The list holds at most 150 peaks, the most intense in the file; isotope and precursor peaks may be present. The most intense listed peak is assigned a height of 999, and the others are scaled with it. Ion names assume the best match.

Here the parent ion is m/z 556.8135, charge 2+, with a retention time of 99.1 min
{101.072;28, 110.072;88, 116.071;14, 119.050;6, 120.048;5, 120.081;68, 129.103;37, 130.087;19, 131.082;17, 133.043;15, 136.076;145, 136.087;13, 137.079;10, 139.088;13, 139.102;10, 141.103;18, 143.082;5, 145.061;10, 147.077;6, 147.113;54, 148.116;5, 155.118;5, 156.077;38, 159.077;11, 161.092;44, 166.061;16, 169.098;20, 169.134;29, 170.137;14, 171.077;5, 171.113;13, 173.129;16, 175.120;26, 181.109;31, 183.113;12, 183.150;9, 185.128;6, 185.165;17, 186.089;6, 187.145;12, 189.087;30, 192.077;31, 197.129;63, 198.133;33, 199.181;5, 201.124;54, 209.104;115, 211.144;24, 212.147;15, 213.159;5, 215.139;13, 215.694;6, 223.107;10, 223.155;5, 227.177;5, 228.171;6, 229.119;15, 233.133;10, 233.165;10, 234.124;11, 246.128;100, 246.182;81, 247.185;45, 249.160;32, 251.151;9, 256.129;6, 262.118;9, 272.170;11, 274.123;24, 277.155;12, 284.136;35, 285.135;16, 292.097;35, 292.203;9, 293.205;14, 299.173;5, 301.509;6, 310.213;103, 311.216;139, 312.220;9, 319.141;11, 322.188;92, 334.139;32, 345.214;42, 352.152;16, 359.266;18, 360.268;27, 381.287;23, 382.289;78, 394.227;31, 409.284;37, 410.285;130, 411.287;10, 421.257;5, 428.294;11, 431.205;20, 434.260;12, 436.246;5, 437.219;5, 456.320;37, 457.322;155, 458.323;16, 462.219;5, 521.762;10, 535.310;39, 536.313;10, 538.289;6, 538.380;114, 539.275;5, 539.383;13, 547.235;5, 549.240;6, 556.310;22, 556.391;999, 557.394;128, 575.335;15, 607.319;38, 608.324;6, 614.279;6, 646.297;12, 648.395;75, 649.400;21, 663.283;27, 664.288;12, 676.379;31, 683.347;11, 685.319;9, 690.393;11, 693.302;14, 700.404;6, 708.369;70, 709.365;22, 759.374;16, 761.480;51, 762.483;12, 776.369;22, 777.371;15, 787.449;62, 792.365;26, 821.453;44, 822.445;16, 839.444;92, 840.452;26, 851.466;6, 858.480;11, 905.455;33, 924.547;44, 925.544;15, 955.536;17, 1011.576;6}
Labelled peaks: 147.113 y1 +K, 434.260 y4 +SSL, 535.310 y5 +T, 648.395 y6 +L, 761.480 y7 +I, 924.547 y8 +Y, 1011.576 y9 +S, 189.087 b2 +TS, 352.152 b3 +Y, 129.103 y1-H2O, 130.087 y1-NH3, 171.077 b2-H2O, 334.139 b3-H2O, 161.092 a2, 136.076 imm(Y), 137.079 imm(Y) isotope, 148.116 y1 isotope, 536.313 y5 isotope, 649.400 y6 isotope, 762.483 y7 isotope, 925.544 y8 isotope
Possible identities:
  TSYILTSSLK [99%]
Molecular formula: C50H85N11O17
Calculated monoisotopic mass: 1111.6125 Da
Precursor mass error: -0.0 ppm
Intensity explained: 13%
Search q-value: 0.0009
Order not fixed by the main ion series: S7-L9

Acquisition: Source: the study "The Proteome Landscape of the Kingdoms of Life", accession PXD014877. The sample: organism: Gallus gallus; fraction: high-pH fraction 7. The protease used was trypsin. Peptides were fragmented with HCD and the spectra were recorded on Q Exactive.